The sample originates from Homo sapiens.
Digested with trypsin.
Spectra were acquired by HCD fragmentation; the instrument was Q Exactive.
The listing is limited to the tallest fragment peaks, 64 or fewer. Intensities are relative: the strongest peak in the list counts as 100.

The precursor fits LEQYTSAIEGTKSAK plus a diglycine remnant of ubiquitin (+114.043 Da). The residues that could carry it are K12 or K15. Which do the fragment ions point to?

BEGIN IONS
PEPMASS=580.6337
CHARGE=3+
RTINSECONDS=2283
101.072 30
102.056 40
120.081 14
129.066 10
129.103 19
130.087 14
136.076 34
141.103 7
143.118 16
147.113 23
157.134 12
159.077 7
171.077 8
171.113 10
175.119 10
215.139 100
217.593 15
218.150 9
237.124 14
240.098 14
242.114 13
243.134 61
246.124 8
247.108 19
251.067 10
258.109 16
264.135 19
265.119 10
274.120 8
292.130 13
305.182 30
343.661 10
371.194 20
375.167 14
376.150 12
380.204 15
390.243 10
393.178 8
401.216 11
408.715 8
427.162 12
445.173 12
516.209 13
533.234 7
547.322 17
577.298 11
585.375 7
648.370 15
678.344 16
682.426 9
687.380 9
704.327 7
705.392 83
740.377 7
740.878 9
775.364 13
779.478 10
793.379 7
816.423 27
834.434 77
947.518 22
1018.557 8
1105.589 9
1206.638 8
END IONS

site: K12 | peptide: LEQYTSAIEGTK[GG]SAK. Checked against y1 at 147.113, y2 at 218.150 and y3 at 305.182: K12 fits, no fit for K15.

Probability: 0.99
Ions assigned: {"imm. Q": 101.072, "imm. E": 102.056, "y1-H2O": 129.103, "y1-NH3": 130.087, "imm. Y": 136.076, "y1": 147.113, "int. SA": 159.077, "a2": 215.139, "y2": 218.150, "int. YT-CO": 237.124, "int. EQ-H2O": 240.098, "b2": 243.134, "int. YT-H2O": 247.108, "int. EQ": 258.109, "int. QY-CO": 264.135, "int. YT": 265.119, "int. QY": 292.130, "y3": 305.182, "b3": 371.194, "int. QYT-H2O": 375.167, "int. QYT": 393.178, "int. GTK[GG]": 401.216, "y7-H2O++": 408.715, "y4": 547.322, "y5": 648.370, "y6-H2O": 687.380, "b6-H2O": 704.327, "y6": 705.392, "y13-H2O++": 740.377, "y13-H2O++ M+1": 740.878, "b7-H2O": 775.364, "b7": 793.379, "y7-H2O": 816.423, "y7": 834.434, "y8": 947.518, "y9": 1018.557, "y10": 1105.589, "y11": 1206.638}